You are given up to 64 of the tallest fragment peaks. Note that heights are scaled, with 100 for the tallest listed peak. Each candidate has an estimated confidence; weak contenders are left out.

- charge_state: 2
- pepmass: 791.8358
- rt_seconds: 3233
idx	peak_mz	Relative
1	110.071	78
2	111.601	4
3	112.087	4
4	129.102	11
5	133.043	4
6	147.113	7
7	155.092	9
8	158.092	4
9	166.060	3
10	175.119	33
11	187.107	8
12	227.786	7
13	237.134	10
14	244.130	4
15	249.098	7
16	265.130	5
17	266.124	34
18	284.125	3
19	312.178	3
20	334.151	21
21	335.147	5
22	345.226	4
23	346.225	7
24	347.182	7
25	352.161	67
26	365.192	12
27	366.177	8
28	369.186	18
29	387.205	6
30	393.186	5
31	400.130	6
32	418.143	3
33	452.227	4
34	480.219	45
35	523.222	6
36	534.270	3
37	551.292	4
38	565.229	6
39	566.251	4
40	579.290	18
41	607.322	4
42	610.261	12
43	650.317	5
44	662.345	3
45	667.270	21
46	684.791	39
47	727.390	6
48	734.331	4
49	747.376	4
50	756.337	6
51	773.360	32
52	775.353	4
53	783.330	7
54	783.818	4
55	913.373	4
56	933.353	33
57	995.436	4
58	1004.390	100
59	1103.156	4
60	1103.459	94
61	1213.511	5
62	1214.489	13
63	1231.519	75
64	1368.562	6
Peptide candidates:
1. DVHQVAC(+57.02)YSC(+57.02)TSR [high, 99%]
Error: -5.9 ppm; Intensity explained: 74%; Measured neutral mass: 1581.657 Da; Order not fixed by the main ion series: C7-Y8, S9-S12
Peak labels: imm(H) at 110.071, imm(R-NH3) at 112.087, imm(C(cam)) at 133.043, y1-NH3 at 158.092, y1 at 175.119, a2 at 187.107, internal VH at 237.134, internal HQ at 266.124, b3-H2O at 334.151, b3 at 352.161, internal VHQ at 365.192, a4 at 452.227, b4 at 480.219, a5 at 551.292, b5 at 579.290, y5 at 610.261, y11++ at 684.791, y12++ at 734.331, prec-NH3++ at 783.330, y7 at 933.353, y8 at 1004.390, y9 at 1103.459, y10-H2O at 1213.511, y10-NH3 at 1214.489, y10 at 1231.519

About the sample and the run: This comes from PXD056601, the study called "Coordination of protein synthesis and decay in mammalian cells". The sample was sourced from Mus musculus. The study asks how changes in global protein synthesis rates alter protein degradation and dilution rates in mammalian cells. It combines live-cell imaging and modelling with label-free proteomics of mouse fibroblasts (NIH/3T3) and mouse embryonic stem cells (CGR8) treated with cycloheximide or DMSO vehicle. The digest was prepared with trypsin. Data were collected with HCD fragmentation on Orbitrap Exploris 480.